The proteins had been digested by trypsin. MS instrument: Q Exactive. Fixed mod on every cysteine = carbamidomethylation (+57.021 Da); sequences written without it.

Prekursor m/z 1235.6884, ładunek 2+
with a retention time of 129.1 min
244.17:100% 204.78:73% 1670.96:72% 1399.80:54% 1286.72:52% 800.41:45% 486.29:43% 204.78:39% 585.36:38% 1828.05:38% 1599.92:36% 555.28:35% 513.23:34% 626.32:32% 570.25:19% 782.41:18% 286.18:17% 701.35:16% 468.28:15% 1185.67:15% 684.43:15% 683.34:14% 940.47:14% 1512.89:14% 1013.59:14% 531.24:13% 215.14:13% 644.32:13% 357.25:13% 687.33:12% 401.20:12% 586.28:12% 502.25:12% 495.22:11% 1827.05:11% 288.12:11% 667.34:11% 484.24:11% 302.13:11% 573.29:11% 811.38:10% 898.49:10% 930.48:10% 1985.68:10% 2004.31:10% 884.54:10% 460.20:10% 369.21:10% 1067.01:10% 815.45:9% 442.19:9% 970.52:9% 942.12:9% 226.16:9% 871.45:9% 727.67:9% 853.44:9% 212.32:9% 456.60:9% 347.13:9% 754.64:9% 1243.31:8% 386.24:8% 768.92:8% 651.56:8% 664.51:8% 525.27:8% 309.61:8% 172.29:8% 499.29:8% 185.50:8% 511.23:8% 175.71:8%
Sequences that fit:
#1 TAITDAAGVASLLTTAETVVVEIPK (very strong)
Mods: none | Formula: C109H188N26O38 | Theoretical neutral mass: 2469.3578 Da | Precursor mass error: +1.8 ppm | Intensity explained: 62% | Bonds covered: 18 of 24 | Order not shown by the fragments: T1-I3, T4-D5, T15-A16, T18-V19, P24-K25
Identified fragments: 215.14 = int. IT | 226.16 = y2-H2O+ | 244.17 = y2+ | 286.18 = b3+ | 288.12 = int. TDA | 302.13 = int. TAE | 357.25 = y3+ | 369.21 = b4-H2O+ | 401.20 = int. AITD | 468.28 = y4-H2O+ | 484.24 = b5-H2O+ | 486.29 = y4+ | 502.25 = b5+ | 555.28 = b6-H2O+ | 573.29 = b6+ | 585.36 = y5+ | 626.32 = b7-H2O+ | 644.32 = b7+ | 683.34 = b8-H2O+ | 684.43 = y6+ | 701.35 = b8+ | 782.41 = b9-H2O+ | 800.41 = b9+ | 853.44 = b10-H2O+ | 871.45 = b10+ | 884.54 = y8+ | 940.47 = b11-H2O+ | 1013.59 = y9+ | 1185.67 = y11+ | 1286.72 = y12+ | 1399.80 = y13+ | 1512.89 = y14+ | 1599.92 = y15+ | 1670.96 = y16+ | 1827.05 = y18+